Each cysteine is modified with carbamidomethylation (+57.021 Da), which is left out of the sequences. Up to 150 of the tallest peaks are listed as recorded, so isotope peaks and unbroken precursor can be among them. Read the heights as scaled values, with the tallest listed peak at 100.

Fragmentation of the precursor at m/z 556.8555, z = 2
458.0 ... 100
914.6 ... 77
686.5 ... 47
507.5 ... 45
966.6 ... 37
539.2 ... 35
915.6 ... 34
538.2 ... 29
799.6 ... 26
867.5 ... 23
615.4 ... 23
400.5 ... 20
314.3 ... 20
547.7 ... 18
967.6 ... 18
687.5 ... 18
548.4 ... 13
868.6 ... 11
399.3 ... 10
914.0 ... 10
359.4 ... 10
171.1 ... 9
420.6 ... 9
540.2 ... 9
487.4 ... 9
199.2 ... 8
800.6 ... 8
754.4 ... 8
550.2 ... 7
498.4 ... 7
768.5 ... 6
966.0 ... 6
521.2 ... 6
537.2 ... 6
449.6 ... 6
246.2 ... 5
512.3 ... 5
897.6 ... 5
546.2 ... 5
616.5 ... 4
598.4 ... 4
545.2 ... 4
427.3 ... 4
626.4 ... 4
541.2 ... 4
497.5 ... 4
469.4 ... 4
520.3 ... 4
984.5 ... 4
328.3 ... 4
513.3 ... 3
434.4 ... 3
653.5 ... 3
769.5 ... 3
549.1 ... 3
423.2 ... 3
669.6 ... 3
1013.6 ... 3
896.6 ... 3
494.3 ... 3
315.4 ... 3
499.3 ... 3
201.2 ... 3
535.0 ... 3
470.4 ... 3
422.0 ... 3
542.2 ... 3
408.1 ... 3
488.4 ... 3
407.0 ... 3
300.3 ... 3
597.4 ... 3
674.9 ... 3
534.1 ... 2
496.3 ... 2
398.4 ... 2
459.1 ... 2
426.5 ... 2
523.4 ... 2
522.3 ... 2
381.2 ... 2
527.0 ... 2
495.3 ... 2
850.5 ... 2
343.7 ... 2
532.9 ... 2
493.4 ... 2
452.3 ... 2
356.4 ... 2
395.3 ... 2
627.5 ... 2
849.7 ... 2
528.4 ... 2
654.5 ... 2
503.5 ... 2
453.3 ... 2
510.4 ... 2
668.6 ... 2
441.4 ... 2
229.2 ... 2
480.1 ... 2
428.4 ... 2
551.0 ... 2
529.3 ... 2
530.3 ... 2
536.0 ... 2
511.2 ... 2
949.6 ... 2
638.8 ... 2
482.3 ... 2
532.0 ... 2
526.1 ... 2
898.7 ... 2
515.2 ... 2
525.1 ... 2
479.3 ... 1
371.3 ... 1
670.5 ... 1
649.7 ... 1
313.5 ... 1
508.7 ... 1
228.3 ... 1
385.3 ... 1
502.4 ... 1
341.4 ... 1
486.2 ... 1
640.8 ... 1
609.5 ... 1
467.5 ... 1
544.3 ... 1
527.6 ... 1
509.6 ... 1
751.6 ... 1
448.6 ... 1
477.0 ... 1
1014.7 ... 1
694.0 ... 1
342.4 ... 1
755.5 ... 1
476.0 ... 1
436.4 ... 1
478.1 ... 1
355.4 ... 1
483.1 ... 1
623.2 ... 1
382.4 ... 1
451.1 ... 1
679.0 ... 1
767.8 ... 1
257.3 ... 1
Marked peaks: 171.1 -> a2, 199.2 -> b2, 246.2 -> y2, 314.3 -> b3, 359.4 -> y3, 399.3 -> a4, 400.5 -> y7 2+, 427.3 -> b4, 458.0 -> y8 2+, 469.4 -> y4-H2O, 487.4 -> y4, 488.4 -> y4 isotope, 498.4 -> b5, 499.3 -> b5 isotope, 507.5 -> y9 2+, 547.7 -> precursor-H2O 2+, 615.4 -> y5, 616.5 -> y5 isotope, 626.4 -> b6, 627.5 -> b6 isotope, 686.5 -> y6, 687.5 -> y6 isotope, 754.4 -> b7, 755.5 -> b7 isotope, 799.6 -> y7, 800.6 -> y7 isotope, 850.5 -> b8-NH3, 867.5 -> b8, 868.6 -> b8 isotope, 896.6 -> y8-H2O, 897.6 -> y8-NH3, 898.7 -> y8-NH3 isotope, 914.6 -> y8, 915.6 -> y8 isotope, 966.6 -> b9, 967.6 -> b9 isotope, 1013.6 -> y9, 1014.7 -> y9 isotope
Rank 1: VVDLAQKLVK
Probability: 0.99
Alternatives: none in contention
Molecular formula: C51H93N13O14
Theoretical neutral mass: 1111.6965 Da
Matched intensity: 64%
Cleavages seen: 9 of 9
Protein: Glyceraldehyde-3-phosphate dehydrogenase (gap, P46795)

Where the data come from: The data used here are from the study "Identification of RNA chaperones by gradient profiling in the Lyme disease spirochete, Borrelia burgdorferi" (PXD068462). The analysed material came from Borreliella burgdorferi. Digestion protease: trypsin. Instrument and fragmentation method: LTQ Orbitrap Velos, CID. Fragment m/z values are accurate only to about 0.5.